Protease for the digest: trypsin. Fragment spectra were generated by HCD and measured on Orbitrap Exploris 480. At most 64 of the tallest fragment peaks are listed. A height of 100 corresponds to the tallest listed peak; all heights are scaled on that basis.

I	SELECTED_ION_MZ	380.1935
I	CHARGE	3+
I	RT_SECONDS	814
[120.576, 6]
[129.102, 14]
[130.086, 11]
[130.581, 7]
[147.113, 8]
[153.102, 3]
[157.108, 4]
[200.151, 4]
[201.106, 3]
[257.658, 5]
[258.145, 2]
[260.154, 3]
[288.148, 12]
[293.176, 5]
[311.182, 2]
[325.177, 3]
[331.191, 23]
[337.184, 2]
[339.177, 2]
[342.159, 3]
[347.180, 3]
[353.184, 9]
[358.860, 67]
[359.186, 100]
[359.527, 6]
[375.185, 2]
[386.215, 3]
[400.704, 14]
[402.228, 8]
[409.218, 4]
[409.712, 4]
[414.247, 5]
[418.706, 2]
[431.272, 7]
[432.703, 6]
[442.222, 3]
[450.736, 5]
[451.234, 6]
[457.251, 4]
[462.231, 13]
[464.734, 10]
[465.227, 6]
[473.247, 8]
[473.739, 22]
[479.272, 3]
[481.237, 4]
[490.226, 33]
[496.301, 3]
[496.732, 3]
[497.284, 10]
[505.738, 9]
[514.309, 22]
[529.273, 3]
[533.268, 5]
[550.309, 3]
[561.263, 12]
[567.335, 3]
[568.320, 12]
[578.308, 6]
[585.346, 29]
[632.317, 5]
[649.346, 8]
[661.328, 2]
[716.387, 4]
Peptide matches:
* RMAMAM(ox)RQK: 0.99
PTMs: oxidation on M6
Formula: C44H83N17O12S3
Intensity explained: 66%
Backbone bonds with an ion: 7 of 8
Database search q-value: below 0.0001
Neutral mass: 1137.559 Da
Order not shown by the fragments: R1-M2
Fragment ions:
129.102	y(1)-H2O
130.086	y(1)-NH3
147.113	y(1)
258.145	y(2)-NH3
260.154	a(2)
288.148	b(2)
293.176	y(5)-CH4SO^2
325.177	y(5)^2
331.191	a(3)
342.159	b(3)-NH3
358.860	prec-CH4SO^3
359.186	b(3)
414.247	y(3)-NH3
431.272	y(3)
432.703	b(7)^2
462.231	a(4)
490.226	b(4)
496.732	b(8)^2
514.309	y(4)-CH4SO
533.268	a(5)
561.263	b(5)
578.308	y(4)
585.346	y(5)-CH4SO
632.317	y(5)-NH3
649.346	y(5)
716.387	y(6)-CH4SO